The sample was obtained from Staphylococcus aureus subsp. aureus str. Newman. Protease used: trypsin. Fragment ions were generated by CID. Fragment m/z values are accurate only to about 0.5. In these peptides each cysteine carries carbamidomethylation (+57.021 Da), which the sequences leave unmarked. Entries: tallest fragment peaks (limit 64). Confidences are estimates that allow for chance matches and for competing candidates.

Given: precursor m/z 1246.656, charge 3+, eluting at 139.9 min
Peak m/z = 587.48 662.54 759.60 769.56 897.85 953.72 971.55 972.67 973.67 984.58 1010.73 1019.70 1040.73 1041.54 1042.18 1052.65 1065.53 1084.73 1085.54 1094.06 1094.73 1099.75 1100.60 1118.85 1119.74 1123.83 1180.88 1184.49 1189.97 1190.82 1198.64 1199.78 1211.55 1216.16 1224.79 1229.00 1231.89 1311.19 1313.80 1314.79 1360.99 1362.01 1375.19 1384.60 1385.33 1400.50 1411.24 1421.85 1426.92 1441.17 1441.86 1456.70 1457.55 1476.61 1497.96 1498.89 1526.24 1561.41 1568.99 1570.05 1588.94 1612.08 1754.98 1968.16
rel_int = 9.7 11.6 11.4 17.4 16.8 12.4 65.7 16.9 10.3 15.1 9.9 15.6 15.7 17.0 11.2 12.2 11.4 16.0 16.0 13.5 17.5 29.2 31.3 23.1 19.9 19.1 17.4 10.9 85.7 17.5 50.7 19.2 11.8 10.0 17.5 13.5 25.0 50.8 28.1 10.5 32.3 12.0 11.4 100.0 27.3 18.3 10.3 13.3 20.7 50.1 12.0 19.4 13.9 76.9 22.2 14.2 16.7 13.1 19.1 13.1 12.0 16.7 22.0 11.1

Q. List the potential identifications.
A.
#1 EITDKTVALFIEPISNPQMIAIDVKPYYQLCK (confidence 99%)

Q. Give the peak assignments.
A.
| m/z | ion |
|---|---|
| 587.48 | b5 |
| 759.60 | a7 |
| 769.56 | b7-H2O |
| 953.72 | b9-H2O or y7-H2O |
| 971.55 | y7 |
| 972.67 | y7 iso1 |
| 1084.73 | y18++ |
| 1099.75 | y8 |
| 1118.85 | b10 |
| 1119.74 | b10 iso1 |
| 1180.88 | y20-H2O++ or y9-H2O |
| 1189.97 | y20++ |
| 1198.64 | y9 |
| 1199.78 | y9 iso1 |
| 1231.89 | b11 |
| 1313.80 | y10 |
| 1314.79 | y10 iso1 |
| 1360.99 | b12 |
| 1362.01 | b12 iso1 |
| 1384.60 | y23++ or b25++ |
| 1426.92 | y11 |
| 1441.17 | y24++ |
| 1476.61 | y25++ |
| 1497.96 | y12 |
| 1498.89 | y12 iso1 |
| 1526.24 | y26++ |

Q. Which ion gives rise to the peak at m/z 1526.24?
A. m/z 1526.24 is identified as y26++, representing the last 26 residues (VALFIEPISNPQMIAIDVKPYYQLCK), charge 2+.

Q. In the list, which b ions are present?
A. b5, b10, b11 and b12.

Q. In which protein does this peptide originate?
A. homocysteine desulfhydrase (NWMN_0351, A0A0H3KEB2), residues 128 to 159.